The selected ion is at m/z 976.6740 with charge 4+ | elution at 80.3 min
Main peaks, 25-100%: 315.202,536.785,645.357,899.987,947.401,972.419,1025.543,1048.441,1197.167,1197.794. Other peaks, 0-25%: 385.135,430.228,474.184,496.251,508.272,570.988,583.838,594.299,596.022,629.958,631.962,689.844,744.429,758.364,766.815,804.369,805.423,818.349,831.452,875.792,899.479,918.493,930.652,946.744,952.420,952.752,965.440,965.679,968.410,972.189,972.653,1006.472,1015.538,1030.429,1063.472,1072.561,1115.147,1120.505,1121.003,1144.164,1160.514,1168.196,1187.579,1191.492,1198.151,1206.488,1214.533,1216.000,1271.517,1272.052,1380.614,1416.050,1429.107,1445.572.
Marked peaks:
| m/z | ion |
|---|---|
| 315.202 | y3+ +PAK |
| 430.228 | y4+ +D |
| 645.357 | y6+ +SK |
| 744.429 | y7+ +V |
| 831.452 | y8+ +S |
| 918.493 | y9+ +S |
| 1015.538 | y10+ +P |
| 508.272 | y10++ |
| 1072.561 | y11+ +G |
| 536.785 | y11++ |
| 1187.579 | y12+ +D |
| 594.299 | y12++ |
| 1006.472 | y20++ |
| 1063.472 | y21++ +N |
| 1120.505 | y22++ +N |
| 1214.533 | y24++ +GM |
| 952.420 | y28+++ |
| 474.184 | b5+ |
| 818.349 | b8+ +SKE |
| 947.401 | b9+ +E |
| 1048.441 | b10+ +T |
| 766.815 | b15++ |
| 1416.050 | b27++ |
| 385.135 | b4-H2O+ |
| 1030.429 | b10-H2O+ |
| 1206.488 | b23-NH3++ |
| 952.752 | y28+++ isotope |
| 1121.003 | y22++ isotope |
Leading candidate: DASEASKEETPSENGMNNGDHEVASEDGPSSVSKDPAK selected as M+1, 0.70 / DASEASKEETPSEN(deam)GMNNGDHEVASEDGPSSVSKDPAK, 0.15

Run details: The proteins underwent trypsin digestion. The peptides were measured on Q Exactive.